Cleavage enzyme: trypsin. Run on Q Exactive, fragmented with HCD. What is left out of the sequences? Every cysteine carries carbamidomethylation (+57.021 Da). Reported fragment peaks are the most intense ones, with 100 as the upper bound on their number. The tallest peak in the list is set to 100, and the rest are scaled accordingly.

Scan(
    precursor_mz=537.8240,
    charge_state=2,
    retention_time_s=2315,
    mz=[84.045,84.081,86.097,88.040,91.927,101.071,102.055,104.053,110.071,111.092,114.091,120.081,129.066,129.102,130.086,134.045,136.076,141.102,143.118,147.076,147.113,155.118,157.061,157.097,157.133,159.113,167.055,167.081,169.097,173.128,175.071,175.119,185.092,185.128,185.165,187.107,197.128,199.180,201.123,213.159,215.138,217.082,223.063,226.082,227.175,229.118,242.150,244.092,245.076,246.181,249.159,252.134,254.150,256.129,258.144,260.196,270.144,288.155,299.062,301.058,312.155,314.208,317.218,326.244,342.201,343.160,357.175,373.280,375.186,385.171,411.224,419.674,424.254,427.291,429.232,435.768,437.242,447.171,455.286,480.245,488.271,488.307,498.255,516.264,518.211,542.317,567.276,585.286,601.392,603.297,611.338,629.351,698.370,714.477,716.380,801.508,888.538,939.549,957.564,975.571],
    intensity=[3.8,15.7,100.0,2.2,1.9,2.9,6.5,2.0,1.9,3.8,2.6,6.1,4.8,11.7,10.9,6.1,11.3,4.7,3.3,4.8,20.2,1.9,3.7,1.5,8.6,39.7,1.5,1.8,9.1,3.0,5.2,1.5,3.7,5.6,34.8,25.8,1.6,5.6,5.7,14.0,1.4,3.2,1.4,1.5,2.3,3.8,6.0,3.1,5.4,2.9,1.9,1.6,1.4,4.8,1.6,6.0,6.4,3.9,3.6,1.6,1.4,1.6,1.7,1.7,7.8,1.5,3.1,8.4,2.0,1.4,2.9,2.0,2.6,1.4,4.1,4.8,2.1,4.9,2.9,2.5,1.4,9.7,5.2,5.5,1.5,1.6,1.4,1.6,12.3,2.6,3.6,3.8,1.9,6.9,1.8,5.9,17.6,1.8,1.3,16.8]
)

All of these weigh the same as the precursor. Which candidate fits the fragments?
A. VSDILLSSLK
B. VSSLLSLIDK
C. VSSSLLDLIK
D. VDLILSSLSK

Answer: C
How many b and y ions match? 5 for A, 6 for B, 10 for C and 2 for D.

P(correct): 0.99
Peak assignments: 86.097: imm. L/I, 159.113: a2, 187.107: b2, 147.113: y1, 888.538: y8, 975.571: y9, 84.081: imm. K-NH3, 601.392: y5, 129.102: y1-H2O, 130.086: y1-NH3, 488.307: y4, 169.097: b2-H2O, 373.280: y3, 342.201: int LLD, 714.477: y6, 270.144: int SSL-H2O, 260.196: y2, 801.508: y7, 201.123: int SL, 199.180: int LL-CO, 175.071: int SS, 147.076: int SS-CO, 256.129: b3-H2O, 435.768: y8-H2O(2+), 429.232: int SLLD, 288.155: int SSL, 229.118: int LD, 157.061: int SS-H2O, 173.128: int SL-CO, 455.286: int LLDL, 227.175: int LL, 88.040: imm. D, 375.186: int SSSL, 314.208: int SLL, 343.160: b4-H2O, 957.564: y9-H2O